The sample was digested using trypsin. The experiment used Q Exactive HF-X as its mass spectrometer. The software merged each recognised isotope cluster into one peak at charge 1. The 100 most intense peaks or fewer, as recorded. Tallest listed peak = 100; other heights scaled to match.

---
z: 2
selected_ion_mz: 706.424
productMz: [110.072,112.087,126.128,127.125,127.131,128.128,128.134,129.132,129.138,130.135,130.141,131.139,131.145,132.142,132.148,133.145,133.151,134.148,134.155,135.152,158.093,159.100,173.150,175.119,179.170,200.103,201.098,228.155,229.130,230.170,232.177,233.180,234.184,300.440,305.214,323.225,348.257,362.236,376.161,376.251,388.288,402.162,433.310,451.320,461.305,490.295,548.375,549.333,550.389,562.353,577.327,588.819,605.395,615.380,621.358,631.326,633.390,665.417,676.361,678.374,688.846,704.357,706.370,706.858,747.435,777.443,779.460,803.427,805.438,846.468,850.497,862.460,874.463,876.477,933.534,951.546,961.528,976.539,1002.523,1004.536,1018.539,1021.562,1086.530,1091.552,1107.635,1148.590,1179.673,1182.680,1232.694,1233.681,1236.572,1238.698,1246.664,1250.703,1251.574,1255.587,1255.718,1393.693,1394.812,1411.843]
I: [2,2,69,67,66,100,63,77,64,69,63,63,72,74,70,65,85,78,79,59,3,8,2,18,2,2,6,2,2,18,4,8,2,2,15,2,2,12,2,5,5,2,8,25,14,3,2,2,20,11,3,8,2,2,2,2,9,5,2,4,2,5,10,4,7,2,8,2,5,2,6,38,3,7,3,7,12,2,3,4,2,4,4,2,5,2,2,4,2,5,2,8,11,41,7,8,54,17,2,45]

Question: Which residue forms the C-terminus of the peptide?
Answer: The residue is lysine (K).

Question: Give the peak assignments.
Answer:
451.320 y1
550.389 y2
665.417 y3
779.460 y4
850.497 y5
951.546 y6
362.236 b1
461.305 b2
562.353 b3
633.390 b4
747.435 b5
862.460 b6
961.528 b7
933.534 y6-H2O
615.380 b4-H2O
433.310 a2
605.395 a4
1411.843 parent
402.162 TAND internal
305.214 whole tag
126.128 reporter ion
127.125 reporter ion
127.131 reporter ion
128.128 reporter ion
128.134 reporter ion
129.132 reporter ion
129.138 reporter ion
130.135 reporter ion
130.141 reporter ion
131.139 reporter ion
131.145 reporter ion
132.142 reporter ion
132.148 reporter ion
133.145 reporter ion
133.151 reporter ion
134.148 reporter ion
134.155 reporter ion
135.152 reporter ion

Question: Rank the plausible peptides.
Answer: [TMTpro]-GVTANDVK[TMTpro] - almost certain

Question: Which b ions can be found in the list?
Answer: b1, b2, b3, b4, b5, b6 and b7.

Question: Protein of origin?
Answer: Malate dehydrogenase, cytoplasmic (MDH1, P40925), residues 172 to 179.